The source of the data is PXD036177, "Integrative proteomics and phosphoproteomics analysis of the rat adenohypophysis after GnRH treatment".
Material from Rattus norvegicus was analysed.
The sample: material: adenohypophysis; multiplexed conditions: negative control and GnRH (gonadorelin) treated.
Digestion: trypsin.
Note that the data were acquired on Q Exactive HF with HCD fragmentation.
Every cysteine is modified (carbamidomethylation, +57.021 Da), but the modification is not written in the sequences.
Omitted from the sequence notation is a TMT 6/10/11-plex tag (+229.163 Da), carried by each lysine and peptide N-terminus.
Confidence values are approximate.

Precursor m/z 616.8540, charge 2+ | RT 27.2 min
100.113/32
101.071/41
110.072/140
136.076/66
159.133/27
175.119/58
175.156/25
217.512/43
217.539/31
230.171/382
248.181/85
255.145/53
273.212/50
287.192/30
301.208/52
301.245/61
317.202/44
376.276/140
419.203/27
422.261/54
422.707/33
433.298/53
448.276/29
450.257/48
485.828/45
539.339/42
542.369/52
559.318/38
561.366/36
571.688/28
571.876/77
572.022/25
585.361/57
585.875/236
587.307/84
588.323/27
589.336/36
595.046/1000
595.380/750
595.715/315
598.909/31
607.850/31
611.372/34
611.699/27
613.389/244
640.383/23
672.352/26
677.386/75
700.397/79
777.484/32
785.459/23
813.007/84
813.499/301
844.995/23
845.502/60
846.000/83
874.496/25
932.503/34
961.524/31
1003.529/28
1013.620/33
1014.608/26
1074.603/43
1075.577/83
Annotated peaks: 175.119 is y1+ +R, 672.352 is y6+, 932.503 is y8+ +FL, 301.208 is b1+ +A, 448.276 is b2+ +F, 561.366 is b3+ +L, 874.496 is b6+ +GQQ, 961.524 is b7+ +S, 255.145 is y2-NH3+, 273.212 is a1+, 607.850 is p-H2O++, 101.071 is imm. Q, 230.171 is cleaved tag
Proposed peptides:
* AFLGQQSPR (0.90)
Modifications: only the fixed ones
Precursor mass error: +4.7 ppm
Share of listed intensity explained: 14%
Source protein: Mitotic spindle positioning (Misp, A0A8I6GB45)
Location: 71-79
Precursor neutral mass: 1231.693 Da
Residues the ladder does not order: G4-Q6